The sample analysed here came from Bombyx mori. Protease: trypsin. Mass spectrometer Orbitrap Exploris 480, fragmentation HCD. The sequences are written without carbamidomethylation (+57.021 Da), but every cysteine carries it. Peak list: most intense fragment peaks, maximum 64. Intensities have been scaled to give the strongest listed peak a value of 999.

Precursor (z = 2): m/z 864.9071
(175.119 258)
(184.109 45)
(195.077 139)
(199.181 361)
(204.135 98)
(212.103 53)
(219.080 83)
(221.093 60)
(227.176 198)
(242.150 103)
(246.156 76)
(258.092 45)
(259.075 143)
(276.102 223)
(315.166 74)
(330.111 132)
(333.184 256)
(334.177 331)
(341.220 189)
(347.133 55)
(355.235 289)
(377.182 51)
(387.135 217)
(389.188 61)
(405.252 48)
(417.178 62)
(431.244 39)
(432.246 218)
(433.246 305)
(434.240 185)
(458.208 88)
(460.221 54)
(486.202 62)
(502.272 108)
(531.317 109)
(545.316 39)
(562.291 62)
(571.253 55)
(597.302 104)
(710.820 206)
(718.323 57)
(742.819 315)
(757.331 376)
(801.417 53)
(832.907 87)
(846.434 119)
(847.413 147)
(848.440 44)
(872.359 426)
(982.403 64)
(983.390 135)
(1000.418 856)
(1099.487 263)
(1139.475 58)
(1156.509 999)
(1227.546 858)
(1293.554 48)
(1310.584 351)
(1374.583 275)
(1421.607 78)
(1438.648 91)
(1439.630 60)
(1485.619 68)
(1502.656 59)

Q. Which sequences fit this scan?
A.
1. LLQM(+15.99)AGVQDCYTSAR (confidence 99%)

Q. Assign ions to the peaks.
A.
* 175.119 = y1
* 199.181 = a2
* 219.080 = int(M(+15.99)A)
* 227.176 = b2
* 242.150 = int(LQ)
* 246.156 = y2
* 276.102 = int(QM(+15.99))
* 355.235 = b3
* 389.188 = int(LQM(+15.99))
* 434.240 = y4
* 460.221 = int(LQM(+15.99)A)
* 502.272 = b4
* 597.302 = y5
* 742.819 = y13-H2O^2
* 757.331 = y6
* 832.907 = precursor-CH4SO^2
* 872.359 = y7
* 982.403 = y8-H2O
* 983.390 = y8-NH3
* 1000.418 = y8
* 1099.487 = y9
* 1139.475 = y10-NH3
* 1156.509 = y10
* 1227.546 = y11
* 1310.584 = y12-CH4SO
* 1374.583 = y12
* 1438.648 = y13-CH4SO
* 1485.619 = y13-NH3

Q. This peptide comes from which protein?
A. Small ribosomal subunit protein uS5 (RpS2, Q5UAP3), residues 203 to 217.

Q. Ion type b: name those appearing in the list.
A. b2, b3 and b4.

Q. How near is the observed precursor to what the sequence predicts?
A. Calculated m/z: 864.9058; error: +1.5 ppm.